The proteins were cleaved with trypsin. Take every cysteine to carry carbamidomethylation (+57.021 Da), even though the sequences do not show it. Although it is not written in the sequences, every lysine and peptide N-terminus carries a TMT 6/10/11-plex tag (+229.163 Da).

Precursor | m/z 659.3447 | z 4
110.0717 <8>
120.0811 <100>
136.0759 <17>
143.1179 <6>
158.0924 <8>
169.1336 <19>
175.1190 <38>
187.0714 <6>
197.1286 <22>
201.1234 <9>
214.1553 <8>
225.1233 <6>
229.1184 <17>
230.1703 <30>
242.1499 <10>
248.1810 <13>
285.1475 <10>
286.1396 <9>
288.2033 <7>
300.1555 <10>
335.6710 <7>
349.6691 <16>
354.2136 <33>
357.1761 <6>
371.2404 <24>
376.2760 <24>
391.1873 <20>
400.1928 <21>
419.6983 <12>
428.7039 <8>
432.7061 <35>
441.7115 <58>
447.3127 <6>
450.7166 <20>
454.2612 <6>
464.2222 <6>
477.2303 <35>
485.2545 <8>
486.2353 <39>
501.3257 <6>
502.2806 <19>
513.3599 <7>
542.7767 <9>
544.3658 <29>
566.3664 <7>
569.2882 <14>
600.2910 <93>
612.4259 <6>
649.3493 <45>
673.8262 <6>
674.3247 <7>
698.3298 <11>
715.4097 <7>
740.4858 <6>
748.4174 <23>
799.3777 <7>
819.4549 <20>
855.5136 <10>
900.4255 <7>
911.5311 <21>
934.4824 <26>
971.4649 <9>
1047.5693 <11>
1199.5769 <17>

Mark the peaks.
120.0811 = imm(F); 600.2910 = b9++; 441.7115 = b6-H2O++; 649.3493 = y5; 486.2353 = b7++; 175.1190 = y1; 477.2303 = b7-H2O++; 354.2136 = y3-NH3; 230.1703 = cleaved tag; 934.4824 = y8; 371.2404 = y3; 748.4174 = y6; 197.1286 = internal PV; 400.1928 = b5++; 391.1873 = b5-H2O++; 819.4549 = y7; 450.7166 = b6++; 502.2806 = y4; 169.1336 = internal PV-CO; 229.1184 = internal LD; 1199.5769 = b9; 349.6691 = b4++; 569.2882 = b3; 1047.5693 = y9; 698.3298 = b4; 242.1499 = internal LQ; 300.1555 = internal ALD; 285.1475 = b3++; 286.1396 = internal DAV; 201.1234 = internal LD-CO; 971.4649 = b7; 542.7767 = b8++; 158.0924 = y1-NH3; 485.2545 = y4-NH3; 214.1553 = internal LQ-CO; 110.0717 = imm(H); 900.4255 = b6; 799.3777 = b5; 674.3247 = b10++ M+1; 187.0714 = internal DA; 673.8262 = b10++; 357.1761 = internal QLD; 454.2612 = b2

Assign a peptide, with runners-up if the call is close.
SHDETTALDFLQLDAVFMPVR (confident)
Another precursor seems to contribute: IGLVQDLVPVLEQVAR (3+), giving 513.3599 = b3; 612.4259 = b4; 715.4097 = y6; 740.4858 = b5; 855.5136 = b6; 911.5311 = y8